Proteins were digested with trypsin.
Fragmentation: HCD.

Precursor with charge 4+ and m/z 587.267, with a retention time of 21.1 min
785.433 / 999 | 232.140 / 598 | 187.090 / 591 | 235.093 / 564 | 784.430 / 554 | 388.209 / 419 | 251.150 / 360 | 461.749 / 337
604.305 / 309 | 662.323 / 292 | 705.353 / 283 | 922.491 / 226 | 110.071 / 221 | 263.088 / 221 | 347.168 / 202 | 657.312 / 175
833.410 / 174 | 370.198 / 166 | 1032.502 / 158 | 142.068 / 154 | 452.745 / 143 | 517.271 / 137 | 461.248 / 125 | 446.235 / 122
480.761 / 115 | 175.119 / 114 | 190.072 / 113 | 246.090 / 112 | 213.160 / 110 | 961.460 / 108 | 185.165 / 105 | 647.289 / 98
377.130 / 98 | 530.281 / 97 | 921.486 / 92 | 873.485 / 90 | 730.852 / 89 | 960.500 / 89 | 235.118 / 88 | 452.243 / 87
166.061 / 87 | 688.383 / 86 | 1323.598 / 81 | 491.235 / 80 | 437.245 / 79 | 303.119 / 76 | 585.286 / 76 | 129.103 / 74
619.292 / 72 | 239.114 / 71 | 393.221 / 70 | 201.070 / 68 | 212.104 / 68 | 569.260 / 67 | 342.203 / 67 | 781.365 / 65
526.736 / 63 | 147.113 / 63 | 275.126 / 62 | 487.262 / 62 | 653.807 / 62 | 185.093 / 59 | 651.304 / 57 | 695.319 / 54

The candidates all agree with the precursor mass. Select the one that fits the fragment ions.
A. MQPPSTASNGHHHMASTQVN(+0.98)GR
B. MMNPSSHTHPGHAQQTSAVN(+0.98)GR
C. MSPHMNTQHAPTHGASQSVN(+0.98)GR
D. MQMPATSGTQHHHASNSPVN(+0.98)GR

Choice B (MMNPSSHTHPGHAQQTSAVN(+0.98)GR). b and y ion matches: 5 for A, 16 for B, 4 for C and 5 for D.

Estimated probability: 0.99
Matched peaks:
110.071,Imm-H
175.119,y1
232.140,y2
235.093,a2
263.088,b2
347.168,y3
377.130,b3
446.235,y4
491.235,PGHAQ internal
517.271,y5
585.286,y11(2+)
604.305,y6
619.292,PGHAQQ internal
647.289,PSSHTH internal
653.807,y13-17(2+)
657.312,y19(3+)
662.323,y13(2+)
705.353,y7
730.852,y14(2+)
833.410,y8
961.460,y9
1032.502,y10